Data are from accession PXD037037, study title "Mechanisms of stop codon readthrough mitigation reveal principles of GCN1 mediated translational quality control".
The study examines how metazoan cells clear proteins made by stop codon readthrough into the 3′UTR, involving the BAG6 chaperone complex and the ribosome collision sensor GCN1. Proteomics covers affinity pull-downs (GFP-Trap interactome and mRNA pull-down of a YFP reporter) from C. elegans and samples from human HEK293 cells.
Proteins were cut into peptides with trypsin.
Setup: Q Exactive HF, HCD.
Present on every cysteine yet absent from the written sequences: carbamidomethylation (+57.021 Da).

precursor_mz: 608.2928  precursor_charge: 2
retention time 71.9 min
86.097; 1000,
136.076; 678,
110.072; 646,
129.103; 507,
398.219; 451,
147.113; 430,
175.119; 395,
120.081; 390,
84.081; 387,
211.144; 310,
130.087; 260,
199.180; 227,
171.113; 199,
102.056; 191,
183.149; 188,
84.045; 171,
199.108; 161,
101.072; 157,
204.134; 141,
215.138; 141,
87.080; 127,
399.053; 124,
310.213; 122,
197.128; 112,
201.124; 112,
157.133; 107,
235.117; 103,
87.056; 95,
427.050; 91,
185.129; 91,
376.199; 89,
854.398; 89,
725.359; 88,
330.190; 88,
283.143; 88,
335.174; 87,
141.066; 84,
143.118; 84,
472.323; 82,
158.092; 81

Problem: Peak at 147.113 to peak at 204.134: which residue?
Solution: A gap of 57.021 fits glycine (G), residue mass 57.021.

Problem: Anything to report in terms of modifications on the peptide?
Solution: Negative.

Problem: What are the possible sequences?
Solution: TPYEGGIYMGK (confident, 99%)

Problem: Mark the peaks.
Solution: imm E-H2O at 84.05, imm K-NH3 at 84.08, imm L/I at 86.10, imm E at 102.06, y(1)-H2O at 129.10, y(1)-NH3 at 130.09, imm Y at 136.08, y(1) at 147.11, a(2) at 171.11, b(2) at 199.11, y(2) at 204.13, y(3) at 335.17, y(7) at 725.36, y(8) at 854.40

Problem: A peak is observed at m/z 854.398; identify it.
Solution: At m/z 854.398 the ion is y(8), which denotes the last 8 residues (EGGIYMGK), charge 1+.